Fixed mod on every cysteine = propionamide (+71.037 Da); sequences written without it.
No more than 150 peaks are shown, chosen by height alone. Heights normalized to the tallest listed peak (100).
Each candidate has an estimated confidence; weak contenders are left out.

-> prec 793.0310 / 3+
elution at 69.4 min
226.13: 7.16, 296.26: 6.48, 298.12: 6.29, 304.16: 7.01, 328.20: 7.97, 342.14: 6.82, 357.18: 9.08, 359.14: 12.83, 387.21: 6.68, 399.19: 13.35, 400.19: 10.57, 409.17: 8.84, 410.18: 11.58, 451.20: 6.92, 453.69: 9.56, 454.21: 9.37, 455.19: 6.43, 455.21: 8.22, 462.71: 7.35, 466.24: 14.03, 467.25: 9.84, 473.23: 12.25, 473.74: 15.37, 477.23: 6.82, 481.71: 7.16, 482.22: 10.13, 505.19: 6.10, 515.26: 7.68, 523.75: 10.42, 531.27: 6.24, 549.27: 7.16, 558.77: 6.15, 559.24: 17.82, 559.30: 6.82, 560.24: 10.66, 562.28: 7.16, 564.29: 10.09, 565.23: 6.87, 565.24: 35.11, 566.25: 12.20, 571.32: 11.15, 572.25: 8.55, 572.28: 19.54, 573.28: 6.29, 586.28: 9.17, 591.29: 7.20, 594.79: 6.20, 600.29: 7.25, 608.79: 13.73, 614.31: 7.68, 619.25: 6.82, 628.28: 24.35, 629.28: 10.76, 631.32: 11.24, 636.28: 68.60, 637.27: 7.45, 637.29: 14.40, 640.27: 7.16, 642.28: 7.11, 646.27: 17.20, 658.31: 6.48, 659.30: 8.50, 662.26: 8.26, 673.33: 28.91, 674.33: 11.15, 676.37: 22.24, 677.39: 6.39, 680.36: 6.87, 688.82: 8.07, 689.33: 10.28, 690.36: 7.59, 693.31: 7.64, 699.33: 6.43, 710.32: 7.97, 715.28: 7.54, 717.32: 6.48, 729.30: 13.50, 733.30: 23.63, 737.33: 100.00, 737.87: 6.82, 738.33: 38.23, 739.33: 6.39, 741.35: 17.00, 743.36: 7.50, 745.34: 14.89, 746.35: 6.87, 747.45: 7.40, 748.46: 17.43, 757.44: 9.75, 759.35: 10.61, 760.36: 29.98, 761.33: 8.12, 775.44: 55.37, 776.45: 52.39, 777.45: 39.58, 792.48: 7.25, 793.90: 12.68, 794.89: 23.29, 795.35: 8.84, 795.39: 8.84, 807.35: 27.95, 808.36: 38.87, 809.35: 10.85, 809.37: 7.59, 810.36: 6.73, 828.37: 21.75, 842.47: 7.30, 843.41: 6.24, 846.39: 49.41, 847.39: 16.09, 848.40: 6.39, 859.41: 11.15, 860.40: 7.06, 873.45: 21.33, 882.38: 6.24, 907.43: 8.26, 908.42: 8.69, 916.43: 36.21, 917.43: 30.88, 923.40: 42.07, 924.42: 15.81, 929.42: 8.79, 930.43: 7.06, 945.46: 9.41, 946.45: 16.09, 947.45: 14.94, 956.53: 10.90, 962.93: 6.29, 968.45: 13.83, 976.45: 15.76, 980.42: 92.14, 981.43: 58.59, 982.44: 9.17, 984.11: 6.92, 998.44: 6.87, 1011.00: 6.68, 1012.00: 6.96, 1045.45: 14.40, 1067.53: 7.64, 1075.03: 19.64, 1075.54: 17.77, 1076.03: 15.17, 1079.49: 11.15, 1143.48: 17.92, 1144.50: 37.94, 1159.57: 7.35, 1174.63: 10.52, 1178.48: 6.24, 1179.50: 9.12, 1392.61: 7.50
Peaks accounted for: 304.16 is y2 +ER, 451.20 is y3 +M(ox), 565.24 is y4 +N, 636.28 is y5 +A, 737.33 is y6 +T, 923.40 is y7 +W, 980.42 is y8 +G, 1143.48 is y9 +Y, 572.25 is y9^2, 1045.45 is y17^2, 733.30 is b6, 846.39 is b7 +I, 945.46 is b8 +V, 572.28 is y5-CH4SO, 619.25 is y5-NH3, 673.33 is y6-CH4SO, 859.41 is y7-CH4SO, 453.69 is y7-NH3^2, 916.43 is y8-CH4SO, 481.71 is y8-H2O^2, 1079.49 is y9-CH4SO, 715.28 is b6-H2O, 828.37 is b7-H2O, 409.17 is STYG internal, 559.24 is PCCI internal, 658.31 is PCCIV internal, 759.35 is PCCIVT internal, 560.24 is PCCI internal iso1, 566.25 is y4 iso1, 573.28 is y5-CH4SO iso1, 637.29 is y5 iso1, 674.33 is y6-CH4SO iso1, 738.33 is y6 iso1, 847.39 is b7 iso1, 848.40 is b7 iso2, 917.43 is y8-CH4SO iso1, 981.43 is y8 iso1, 982.44 is y8 iso2
Best hit: VTSPCCIVTSTYGWTANM(ox)ER
Assignment confidence: firm
Modifications: oxidation on M18
Formula: C100H157N27O34S3
Precursor mass error: +6.9 ppm
Cleavages seen: 12 of 19
Neutral mass: 2376.071 Da
Specificity: one end was not made by the enzyme
Order not shown by the fragments: V1-S3, P4-C6, T9-T11, E19-R20

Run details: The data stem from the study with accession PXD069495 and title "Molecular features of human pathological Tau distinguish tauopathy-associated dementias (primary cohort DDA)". Taxon: Homo sapiens. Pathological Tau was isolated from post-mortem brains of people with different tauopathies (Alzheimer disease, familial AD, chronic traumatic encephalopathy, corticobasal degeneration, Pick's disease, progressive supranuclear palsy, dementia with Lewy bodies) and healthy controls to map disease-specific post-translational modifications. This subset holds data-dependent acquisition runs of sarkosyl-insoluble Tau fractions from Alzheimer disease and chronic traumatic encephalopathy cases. The sample: material: cerebral cortex; clinical group: Alzheimer disease; extract: sarkosyl-insoluble fraction. Cleaved with trypsin. Data were collected on timsTOF Pro.